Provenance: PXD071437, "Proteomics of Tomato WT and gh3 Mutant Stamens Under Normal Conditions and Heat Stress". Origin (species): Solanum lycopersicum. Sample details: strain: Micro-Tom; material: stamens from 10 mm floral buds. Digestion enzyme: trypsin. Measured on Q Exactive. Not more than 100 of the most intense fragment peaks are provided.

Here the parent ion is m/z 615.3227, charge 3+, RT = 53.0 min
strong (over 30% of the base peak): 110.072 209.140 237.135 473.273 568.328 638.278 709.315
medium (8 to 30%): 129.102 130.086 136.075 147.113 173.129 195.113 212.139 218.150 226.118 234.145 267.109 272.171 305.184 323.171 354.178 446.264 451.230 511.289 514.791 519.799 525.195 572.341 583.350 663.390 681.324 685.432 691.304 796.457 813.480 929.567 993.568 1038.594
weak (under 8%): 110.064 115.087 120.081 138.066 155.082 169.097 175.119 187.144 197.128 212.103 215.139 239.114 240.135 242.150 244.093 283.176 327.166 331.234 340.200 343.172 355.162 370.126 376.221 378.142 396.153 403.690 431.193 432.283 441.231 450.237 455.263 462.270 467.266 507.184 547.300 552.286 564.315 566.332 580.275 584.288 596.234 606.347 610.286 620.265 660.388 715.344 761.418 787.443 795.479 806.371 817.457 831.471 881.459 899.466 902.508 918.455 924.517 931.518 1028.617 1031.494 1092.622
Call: HEEELAPPQQIVPAASK 99%
Elemental formula: C81H130N22O27; Error: -0.7 ppm; Share of listed intensity explained: 68%; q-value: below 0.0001; Protein: biotin carboxylase (A0A3Q7ES85); Taxon: Solanum lycopersicum; Residues the ladder does not order: H1-E2, P8-Q9
Annotated peaks:
110.072 → imm(H)
129.102 → y1-18
130.086 → y1-17
147.113 → y1
169.097 → internal AP
195.113 → internal PP
197.128 → internal VP
226.118 → internal PQ
234.145 → y2
239.114 → a2
240.135 → internal PAA
242.150 → internal QI
267.109 → b2
305.184 → y3
323.171 → internal PPQ
327.166 → internal PAAS
354.178 → internal PQQ
355.162 → b6(2+)
376.221 → y4
378.142 → b3-18
396.153 → b3
403.690 → b7(2+)
451.230 → internal PPQQ
455.263 → y5-18
462.270 → y9-18(2+)
473.273 → y5
507.184 → b4-18
511.289 → y10-17(2+)
519.799 → y10(2+)
525.195 → b4
564.315 → internal PPQQI
566.332 → internal PQQIV
568.328 → y11(2+)
572.341 → y6
580.275 → b10(2+)
610.286 → a5
620.265 → b5-18
638.278 → b5
660.388 → y13(2+)
681.324 → a6
685.432 → y7
691.304 → b6-18
709.315 → b6
795.479 → y8-18
796.457 → y8-17
806.371 → b7
813.480 → y8
924.517 → y9-17
1038.594 → y10